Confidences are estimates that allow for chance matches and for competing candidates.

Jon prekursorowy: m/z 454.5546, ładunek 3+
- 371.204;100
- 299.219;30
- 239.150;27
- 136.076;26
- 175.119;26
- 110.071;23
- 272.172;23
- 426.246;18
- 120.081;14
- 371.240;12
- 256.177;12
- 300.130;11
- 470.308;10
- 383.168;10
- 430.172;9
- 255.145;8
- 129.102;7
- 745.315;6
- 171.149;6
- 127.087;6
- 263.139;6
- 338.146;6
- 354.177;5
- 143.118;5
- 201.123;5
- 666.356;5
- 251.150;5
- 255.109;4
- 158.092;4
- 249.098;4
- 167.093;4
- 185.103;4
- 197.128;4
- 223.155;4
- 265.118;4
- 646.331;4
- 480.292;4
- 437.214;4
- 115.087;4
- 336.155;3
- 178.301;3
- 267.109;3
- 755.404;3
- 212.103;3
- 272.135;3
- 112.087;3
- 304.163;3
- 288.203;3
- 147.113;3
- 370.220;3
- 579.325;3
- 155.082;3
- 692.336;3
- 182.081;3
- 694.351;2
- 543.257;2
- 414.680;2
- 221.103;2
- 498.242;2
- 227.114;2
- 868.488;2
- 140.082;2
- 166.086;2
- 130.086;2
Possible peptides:
1. YEHLSDM(ox)VVPR (confidence 0.99)
Elemental formula: C59H92N16O19S | Monoisotopic mass: 1360.6445 Da | Precursor mass error: -1.9 ppm | Share of listed intensity explained: 30% | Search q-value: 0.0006 | Order not shown by the fragments: Y1-H3, S5-D6
Peak labels:
- immonium H, 110.071
- immonium R-NH3, 112.087
- immonium Y, 136.076
- y1-NH3, 158.092
- y1, 175.119
- y2-NH3, 255.145
- a2, 265.118
- y2, 272.172
- y3, 371.240
- b3, 430.172
- y4, 470.308
- b4, 543.257
- b6, 745.315
- y7-CH4SO, 755.404
- y8-CH4SO, 868.488

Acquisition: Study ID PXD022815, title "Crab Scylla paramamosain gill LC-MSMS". Species: Scylla paramamosain. Proteins were cut into peptides with trypsin. MS2 spectra: HCD, acquired on Orbitrap Fusion Lumos.